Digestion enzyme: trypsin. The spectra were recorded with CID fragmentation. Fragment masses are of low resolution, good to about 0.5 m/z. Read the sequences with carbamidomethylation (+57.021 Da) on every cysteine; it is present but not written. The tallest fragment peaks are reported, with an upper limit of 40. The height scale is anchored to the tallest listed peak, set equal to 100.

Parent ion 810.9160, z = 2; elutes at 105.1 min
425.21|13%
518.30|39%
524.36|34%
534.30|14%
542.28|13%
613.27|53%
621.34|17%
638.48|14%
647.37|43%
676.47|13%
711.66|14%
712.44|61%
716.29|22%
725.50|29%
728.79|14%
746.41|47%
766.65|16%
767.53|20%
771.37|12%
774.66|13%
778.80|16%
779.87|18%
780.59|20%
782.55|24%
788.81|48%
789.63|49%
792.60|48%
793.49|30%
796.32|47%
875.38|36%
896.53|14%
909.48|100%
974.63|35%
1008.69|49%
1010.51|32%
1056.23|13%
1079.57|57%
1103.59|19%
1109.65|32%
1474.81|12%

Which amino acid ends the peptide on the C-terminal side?
K, that is, lysine.

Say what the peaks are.
y4+ = 518.30, y5+ +E = 647.37, y6+ +V = 746.41, y7+ +Y = 909.48, y8+ +V = 1008.69, y9+ +A = 1079.57, y13++ = 725.50, b5+ = 542.28, b6+ +A = 613.27, b7+ +V = 712.44, b8+ +Y = 875.38, b9+ +V = 974.63, b10+ +E = 1103.59, b13+ +DQQ = 1474.81, b4-H2O+ = 425.21, b5-H2O+ = 524.36

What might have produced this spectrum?
(+43.01)-QIGTVAVYVEDQQK
Est. probability: 90%
Close rivals: none close

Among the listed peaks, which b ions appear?
b5, b6, b7, b8, b9, b10 and b13.

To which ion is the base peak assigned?
Assignment for m/z 909.48: y7+, i.e. the last 7 residues (YVEDQQK), charge 1+.

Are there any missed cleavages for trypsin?
No, none.

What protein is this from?
Uncharacterized protein YetH (yetH, O31535), residues 4 to 17.